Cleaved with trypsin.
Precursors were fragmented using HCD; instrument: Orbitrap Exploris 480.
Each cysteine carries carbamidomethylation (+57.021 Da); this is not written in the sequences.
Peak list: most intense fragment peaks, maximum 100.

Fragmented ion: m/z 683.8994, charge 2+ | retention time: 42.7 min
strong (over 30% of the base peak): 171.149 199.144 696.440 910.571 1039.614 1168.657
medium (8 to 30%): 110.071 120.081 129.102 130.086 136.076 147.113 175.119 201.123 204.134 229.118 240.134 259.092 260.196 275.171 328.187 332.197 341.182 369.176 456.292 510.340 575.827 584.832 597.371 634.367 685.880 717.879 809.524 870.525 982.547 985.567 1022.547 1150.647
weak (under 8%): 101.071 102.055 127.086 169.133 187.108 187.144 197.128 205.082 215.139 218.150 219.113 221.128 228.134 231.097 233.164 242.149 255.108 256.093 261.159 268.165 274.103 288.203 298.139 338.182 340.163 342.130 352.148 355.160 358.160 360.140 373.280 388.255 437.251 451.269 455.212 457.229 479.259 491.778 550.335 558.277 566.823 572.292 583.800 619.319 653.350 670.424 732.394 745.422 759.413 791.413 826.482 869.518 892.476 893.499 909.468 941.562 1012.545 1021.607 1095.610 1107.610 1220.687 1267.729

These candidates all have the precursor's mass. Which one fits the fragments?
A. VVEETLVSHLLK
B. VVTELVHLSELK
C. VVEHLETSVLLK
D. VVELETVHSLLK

A fits best. Matched ions (b and y): 19 for A, 9 for B, 12 for C and 14 for D.

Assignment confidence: almost certain
Peak assignments:
147.113: y1
260.196: y2
373.280: y3
510.340: y4
597.371: y5
696.440: y6
809.524: y7
910.571: y8
1039.614: y9
1168.657: y10
584.832: y10^2
1267.729: y11
634.367: y11^2
199.144: b2
328.187: b3
457.229: b4
558.277: b5
1107.610: b10
1220.687: b11
129.102: y1-H2O
130.086: y1-NH3
1021.607: y9-H2O
1150.647: y10-H2O
575.827: y10-H2O^2
653.350: b6-H2O
171.149: a2
187.108: int. VS
187.144: int. TL-CO
197.128: int. TL-H2O
201.123: int. VE-CO
215.139: int. TL
229.118: int. VE
231.097: int. ET
259.092: int. EE
338.182: int. SHL
342.130: int. EET-H2O
358.160: int. VEE
360.140: int. EET
437.251: int. LVSH
451.269: int. SHLL
102.055: immonium E
110.071: immonium H